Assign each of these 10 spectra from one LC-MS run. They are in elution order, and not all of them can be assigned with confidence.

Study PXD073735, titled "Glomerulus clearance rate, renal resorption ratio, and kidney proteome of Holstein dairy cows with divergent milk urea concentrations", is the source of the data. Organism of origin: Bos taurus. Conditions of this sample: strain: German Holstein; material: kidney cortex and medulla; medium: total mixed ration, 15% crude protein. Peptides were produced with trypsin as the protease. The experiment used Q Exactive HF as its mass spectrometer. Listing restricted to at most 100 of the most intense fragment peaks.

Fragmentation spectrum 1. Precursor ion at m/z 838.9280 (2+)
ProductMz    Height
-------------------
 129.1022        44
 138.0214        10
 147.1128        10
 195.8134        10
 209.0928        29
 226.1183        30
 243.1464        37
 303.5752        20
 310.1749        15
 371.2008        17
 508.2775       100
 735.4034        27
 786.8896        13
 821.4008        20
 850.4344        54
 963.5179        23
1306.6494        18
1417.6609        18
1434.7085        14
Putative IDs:
1) NKQDLDIN(deam)NIPTYK - 95%
Monoisotopic mass: 1675.8417 Da
Mass error: -0.2 ppm
Intensity explained: 80%
What each peak is: 147.1128 y1+; 310.1749 y2+; 508.2775 y4+; 735.4034 y6+; 850.4344 y7+; 963.5179 y8+; 1306.6494 y11+; 1434.7085 y12+; 243.1464 b2+; 371.2008 b3+; 129.1022 y1-H2O+; 1417.6609 y12-NH3+; 226.1183 b2-NH3+

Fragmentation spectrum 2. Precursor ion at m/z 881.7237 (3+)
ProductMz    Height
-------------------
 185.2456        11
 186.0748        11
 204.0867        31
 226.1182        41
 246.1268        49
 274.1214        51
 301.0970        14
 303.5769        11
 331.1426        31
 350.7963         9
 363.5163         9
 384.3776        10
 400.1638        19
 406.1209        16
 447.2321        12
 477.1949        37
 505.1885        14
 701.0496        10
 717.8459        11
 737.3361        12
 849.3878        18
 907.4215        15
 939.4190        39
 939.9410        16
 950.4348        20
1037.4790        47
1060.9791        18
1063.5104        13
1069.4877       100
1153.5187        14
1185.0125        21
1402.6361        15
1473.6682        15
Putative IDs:
1) VC(pam)GC(pam)PYGM(ox)SLASDHLTC(pam)VENASR selected as M+1 - 90%
Monoisotopic mass: 2641.1393 Da
Intensity explained: 71%
What each peak is: 447.2321 y4+; 849.3878 y7+; 950.4348 y8+; 1063.5104 y9+; 1402.6361 y12+; 1473.6682 y13+; 737.3361 y13++; 939.4190 y17++; 1069.4877 y19++; 1185.0125 y21++; 274.1214 b2+; 331.1426 b3+; 505.1885 b4+; 907.4215 y17-CH4SO++; 1037.4790 y19-CH4SO++; 1060.9791 y19-NH3++; 246.1268 a2+; 477.1949 a4+; 406.1209 internal C(pam)GC(pam)

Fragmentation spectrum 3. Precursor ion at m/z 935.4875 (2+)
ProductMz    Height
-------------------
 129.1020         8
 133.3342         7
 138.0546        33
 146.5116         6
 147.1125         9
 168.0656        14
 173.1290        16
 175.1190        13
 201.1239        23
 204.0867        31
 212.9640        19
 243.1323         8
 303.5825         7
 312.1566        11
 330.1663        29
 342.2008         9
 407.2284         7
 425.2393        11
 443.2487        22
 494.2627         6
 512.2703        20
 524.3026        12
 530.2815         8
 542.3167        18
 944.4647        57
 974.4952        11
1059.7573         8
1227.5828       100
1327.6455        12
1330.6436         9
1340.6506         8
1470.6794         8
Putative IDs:
1) TVELVVPADPANLDSEAK selected as M+2 - 90%
Monoisotopic mass: 1866.9575 Da
Intensity explained: 59%
What each peak is: 147.1125 y1+; 944.4647 y9+; 1227.5828 y12+; 201.1239 b2+; 330.1663 b3+; 443.2487 b4+; 542.3167 b5+; 129.1020 y1-H2O+; 312.1566 b3-H2O+; 425.2393 b4-H2O+; 524.3026 b5-H2O+; 173.1290 a2+; 243.1323 internal EL; 342.2008 internal VEL

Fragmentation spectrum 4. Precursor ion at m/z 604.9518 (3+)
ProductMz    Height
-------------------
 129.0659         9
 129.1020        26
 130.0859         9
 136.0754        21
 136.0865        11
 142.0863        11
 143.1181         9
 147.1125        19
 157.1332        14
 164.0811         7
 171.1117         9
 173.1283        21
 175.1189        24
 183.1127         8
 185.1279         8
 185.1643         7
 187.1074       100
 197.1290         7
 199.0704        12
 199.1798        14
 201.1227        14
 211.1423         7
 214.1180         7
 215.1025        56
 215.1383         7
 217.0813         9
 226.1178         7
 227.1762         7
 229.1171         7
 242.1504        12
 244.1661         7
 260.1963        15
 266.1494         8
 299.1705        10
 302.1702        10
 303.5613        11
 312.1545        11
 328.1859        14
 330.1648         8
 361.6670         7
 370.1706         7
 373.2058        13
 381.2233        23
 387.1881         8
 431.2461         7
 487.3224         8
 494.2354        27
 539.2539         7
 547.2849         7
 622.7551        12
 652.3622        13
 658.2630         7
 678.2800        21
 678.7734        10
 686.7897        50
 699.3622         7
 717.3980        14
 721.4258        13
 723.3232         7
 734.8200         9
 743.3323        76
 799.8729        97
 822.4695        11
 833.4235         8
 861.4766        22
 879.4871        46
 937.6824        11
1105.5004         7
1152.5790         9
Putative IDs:
1) DVILQELQENDTSMR + a sodium ion in place of a proton (+21.982 Da) (site open) - 90%
What each peak is: 175.1189 y1+; 494.2354 y4+; 622.7551 y10++; 686.7897 y11++; 743.3323 y12++; 799.8729 y13++; 215.1025 b2+; 328.1859 b3+; 833.4235 b7+; 678.2800 y11-NH3++; 734.8200 y12-NH3++; 187.1074 a2+; 199.0704 internal DT-H2O; 199.1798 internal IL-CO; 217.0813 internal DT; 227.1762 internal IL; 242.1504 internal LQ

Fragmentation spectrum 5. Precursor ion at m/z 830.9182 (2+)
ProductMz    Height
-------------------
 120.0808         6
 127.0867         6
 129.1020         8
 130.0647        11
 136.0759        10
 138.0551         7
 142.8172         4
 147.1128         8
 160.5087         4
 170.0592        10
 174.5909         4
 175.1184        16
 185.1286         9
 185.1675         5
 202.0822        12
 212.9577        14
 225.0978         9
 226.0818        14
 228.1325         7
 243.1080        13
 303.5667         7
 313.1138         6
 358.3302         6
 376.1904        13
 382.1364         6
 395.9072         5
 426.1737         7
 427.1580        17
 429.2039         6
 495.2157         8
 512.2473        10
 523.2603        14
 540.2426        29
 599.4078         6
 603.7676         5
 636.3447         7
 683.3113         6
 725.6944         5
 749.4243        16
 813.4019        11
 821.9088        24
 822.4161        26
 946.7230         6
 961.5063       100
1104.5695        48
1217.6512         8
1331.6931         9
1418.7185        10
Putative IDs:
1) QNSNIE(me)PDLIFSNR - 90%
Monoisotopic mass: 1659.8216 Da
Mass error: +0.1 ppm
Intensity explained: 68%
What each peak is: 175.1184 y1+; 376.1904 y3+; 523.2603 y4+; 636.3447 y5+; 749.4243 y6+; 961.5063 y8+; 1104.5695 y9+; 1217.6512 y10+; 1331.6931 y11+; 1418.7185 y12+; 243.1080 b2+; 225.0978 b2-H2O+; 226.0818 b2-NH3+; 313.1138 b3-NH3+; 426.1737 b4-H2O+; 427.1580 b4-NH3+; 540.2426 b5-NH3+; 821.9088 precursor-H2O++; 202.0822 internal NS; 228.1325 internal NI; 120.0808 immonium F; 822.4161 precursor-H2O++ M+1

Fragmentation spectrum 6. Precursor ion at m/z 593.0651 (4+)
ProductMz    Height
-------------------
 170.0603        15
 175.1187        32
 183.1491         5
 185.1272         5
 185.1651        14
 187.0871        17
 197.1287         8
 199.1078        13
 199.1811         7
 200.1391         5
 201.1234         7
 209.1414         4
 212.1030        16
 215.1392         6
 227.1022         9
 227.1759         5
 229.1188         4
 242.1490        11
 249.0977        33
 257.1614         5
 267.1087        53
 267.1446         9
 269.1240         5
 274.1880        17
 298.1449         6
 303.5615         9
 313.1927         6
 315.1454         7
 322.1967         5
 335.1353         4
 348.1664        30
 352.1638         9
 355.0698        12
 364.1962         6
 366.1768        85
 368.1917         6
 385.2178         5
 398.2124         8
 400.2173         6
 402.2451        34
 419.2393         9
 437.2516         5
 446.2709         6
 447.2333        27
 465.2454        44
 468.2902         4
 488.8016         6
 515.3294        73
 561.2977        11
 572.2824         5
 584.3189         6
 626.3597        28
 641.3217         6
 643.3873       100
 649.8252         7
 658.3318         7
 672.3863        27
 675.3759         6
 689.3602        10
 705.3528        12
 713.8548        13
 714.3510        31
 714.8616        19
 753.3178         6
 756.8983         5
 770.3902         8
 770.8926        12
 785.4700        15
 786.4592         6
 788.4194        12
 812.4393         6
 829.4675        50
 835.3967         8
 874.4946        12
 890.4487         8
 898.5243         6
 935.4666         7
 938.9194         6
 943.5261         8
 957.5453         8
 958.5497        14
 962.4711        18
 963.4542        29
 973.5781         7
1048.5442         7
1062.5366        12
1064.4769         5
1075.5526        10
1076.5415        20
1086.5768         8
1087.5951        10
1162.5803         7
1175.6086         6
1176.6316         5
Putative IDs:
1) EHVVPIAVSHNDQ(deam)IWQIQVR - 40%
2) EHVVPIAVSHN(deam)DQIWQIQVR - 25%
3) EHVVPIAVSHNDQIWQIQVR selected as M+1 - 25%
What each peak is, taking the likeliest candidate: 175.1187 y1+; 274.1880 y2+; 402.2451 y3+; 515.3294 y4+; 643.3873 y5+; 322.1967 y5++; 829.4675 y6+; 267.1087 b2+; 366.1768 b3+; 465.2454 b4+; 675.3759 b6+; 649.8252 b12++; 714.3510 b13++; 770.8926 b14++; 257.1614 y2-NH3+; 385.2178 y3-NH3+; 626.3597 y5-NH3+; 812.4393 y6-NH3+; 249.0977 b2-H2O+; 348.1664 b3-H2O+; 447.2333 b4-H2O+; 437.2516 a4+; 185.1272 internal IA; 197.1287 internal VP; 242.1490 internal QI; 315.1454 internal WQ

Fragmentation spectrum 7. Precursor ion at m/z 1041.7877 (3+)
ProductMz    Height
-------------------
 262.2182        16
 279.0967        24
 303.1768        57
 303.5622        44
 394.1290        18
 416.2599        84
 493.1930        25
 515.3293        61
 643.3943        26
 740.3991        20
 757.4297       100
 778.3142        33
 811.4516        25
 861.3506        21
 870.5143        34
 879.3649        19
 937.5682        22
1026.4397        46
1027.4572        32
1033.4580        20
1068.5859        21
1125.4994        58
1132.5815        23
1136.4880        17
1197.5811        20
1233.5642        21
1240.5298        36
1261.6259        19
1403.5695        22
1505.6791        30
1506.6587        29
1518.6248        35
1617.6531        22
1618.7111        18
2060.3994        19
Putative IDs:
1) HQFSYDTFVDYDVDEEDM(ox)INQVLQR selected as M+1 - 99%
Monoisotopic mass: 3121.3611 Da
Intensity explained: 71%
What each peak is: 303.1768 y2+; 416.2599 y3+; 515.3293 y4+; 643.3943 y5+; 757.4297 y6+; 870.5143 y7+; 1132.5815 y9+; 1261.6259 y10+; 1505.6791 y12+; 778.3142 b6+; 879.3649 b7+; 1026.4397 b8+; 1125.4994 b9+; 1240.5298 b10+; 1403.5695 b11+; 1518.6248 b12+; 740.3991 y6-NH3+; 1068.5859 y9-CH4SO+; 861.3506 b7-H2O+; 279.0967 internal YD; 493.1930 internal VDYD

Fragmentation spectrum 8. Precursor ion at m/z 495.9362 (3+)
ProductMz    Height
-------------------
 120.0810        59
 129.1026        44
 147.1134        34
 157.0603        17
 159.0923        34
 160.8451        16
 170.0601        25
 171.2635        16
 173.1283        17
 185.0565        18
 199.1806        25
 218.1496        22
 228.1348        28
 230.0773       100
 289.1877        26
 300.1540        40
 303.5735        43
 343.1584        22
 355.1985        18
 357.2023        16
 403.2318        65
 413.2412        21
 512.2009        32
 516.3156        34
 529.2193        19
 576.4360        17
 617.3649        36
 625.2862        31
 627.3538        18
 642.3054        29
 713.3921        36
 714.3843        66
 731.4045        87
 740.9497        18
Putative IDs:
1) NN(deam)LGELINTLNAAK - 65%
2) N(deam)NLGELINTLNAAK - 35%
What each peak is, taking the likeliest candidate: 147.1134 y1+; 218.1496 y2+; 289.1877 y3+; 403.2318 y4+; 516.3156 y5+; 617.3649 y6+; 731.4045 y7+; 230.0773 b2+; 343.1584 b3+; 529.2193 b5+; 642.3054 b6+; 129.1026 y1-H2O+; 713.3921 y7-H2O+; 714.3843 y7-NH3+; 357.2023 y7-H2O++; 512.2009 b5-NH3+; 625.2862 b6-NH3+; 228.1348 internal IN; 300.1540 internal LGE; 413.2412 internal LGEL

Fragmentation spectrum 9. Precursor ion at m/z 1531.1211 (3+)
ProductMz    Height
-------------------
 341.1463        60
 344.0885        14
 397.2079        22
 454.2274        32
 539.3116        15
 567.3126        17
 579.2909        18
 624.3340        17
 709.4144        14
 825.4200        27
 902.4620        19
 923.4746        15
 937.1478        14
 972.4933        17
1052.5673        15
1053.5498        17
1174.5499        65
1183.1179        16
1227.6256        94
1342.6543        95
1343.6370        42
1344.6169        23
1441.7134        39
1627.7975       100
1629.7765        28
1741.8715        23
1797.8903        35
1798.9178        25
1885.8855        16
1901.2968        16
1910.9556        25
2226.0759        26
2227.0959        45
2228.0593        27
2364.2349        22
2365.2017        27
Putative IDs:
1) VVHQDVFFSDPALDSVEINIPQDILGIWVDPIDSTYQYIK selected as M+2 - 65%
2) VVHQDVFFSDPALDSVEIN(deam)IPQDILGIWVDPIDSTYQYIK selected as M+1 - 15%
3) VVHQDVFFSDPALDSVEINIPQ(deam)DILGIWVDPIDSTYQYIK selected as M+1 - 5%
What each peak is, taking the likeliest candidate: 902.4620 y7+; 1227.6256 y10+; 1441.7134 y12+; 1627.7975 y13+; 1797.8903 y15+; 1910.9556 y16+; 2364.2349 y20+; 579.2909 b5+; 825.4200 b7+; 972.4933 b8+; 1174.5499 b10+; 1342.6543 b12+; 1885.8855 b17+; 2226.0759 b20+; 341.1463 internal PQD; 397.2079 internal DPAL; 454.2274 internal IPQD; 567.3126 internal PQDIL; 624.3340 internal PQDILG; 2227.0959 b20+ M+1

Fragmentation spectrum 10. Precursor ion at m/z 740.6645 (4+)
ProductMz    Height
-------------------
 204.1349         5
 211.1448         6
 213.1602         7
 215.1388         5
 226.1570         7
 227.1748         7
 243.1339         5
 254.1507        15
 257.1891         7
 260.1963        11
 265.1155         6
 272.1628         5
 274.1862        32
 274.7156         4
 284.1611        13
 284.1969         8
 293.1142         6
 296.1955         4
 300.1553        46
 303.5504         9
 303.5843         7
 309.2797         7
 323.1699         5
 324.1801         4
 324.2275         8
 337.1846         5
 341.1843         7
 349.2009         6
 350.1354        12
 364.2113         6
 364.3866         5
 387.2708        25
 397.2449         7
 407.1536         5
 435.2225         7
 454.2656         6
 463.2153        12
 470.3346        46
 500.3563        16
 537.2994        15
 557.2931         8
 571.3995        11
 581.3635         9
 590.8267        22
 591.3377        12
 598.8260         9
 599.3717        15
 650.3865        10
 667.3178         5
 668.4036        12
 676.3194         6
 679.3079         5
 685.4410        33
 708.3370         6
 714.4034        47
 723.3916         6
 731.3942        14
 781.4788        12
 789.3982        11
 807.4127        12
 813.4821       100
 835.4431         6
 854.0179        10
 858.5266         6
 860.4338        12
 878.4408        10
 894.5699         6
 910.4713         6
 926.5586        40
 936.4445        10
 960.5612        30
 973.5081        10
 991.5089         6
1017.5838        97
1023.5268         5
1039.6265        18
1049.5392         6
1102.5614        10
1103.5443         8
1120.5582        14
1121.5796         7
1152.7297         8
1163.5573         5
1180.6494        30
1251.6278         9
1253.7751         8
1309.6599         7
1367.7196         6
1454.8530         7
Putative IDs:
1) ALVGTFMSALEMPGVSLTLLLVDEPLLK selected as M+2 - 99%
Monoisotopic mass: 2956.6269 Da
Intensity explained: 39%
What each peak is: 260.1963 y2+; 470.3346 y4+; 599.3717 y5+; 714.4034 y6+; 813.4821 y7+; 926.5586 y8+; 1039.6265 y9+; 1152.7297 y10+; 1253.7751 y11+; 854.0179 y16++; 284.1969 b3+; 807.4127 b8+; 878.4408 b9+; 991.5089 b10+; 1120.5582 b11+; 1251.6278 b12+; 581.3635 y5-H2O+; 789.3982 b8-H2O+; 860.4338 b9-H2O+; 973.5081 b10-H2O+; 1102.5614 b11-H2O+; 254.1507 internal PGV; 272.1628 internal SAL; 324.2275 internal PLL; 341.1843 internal PGVS; 454.2656 internal PGVSL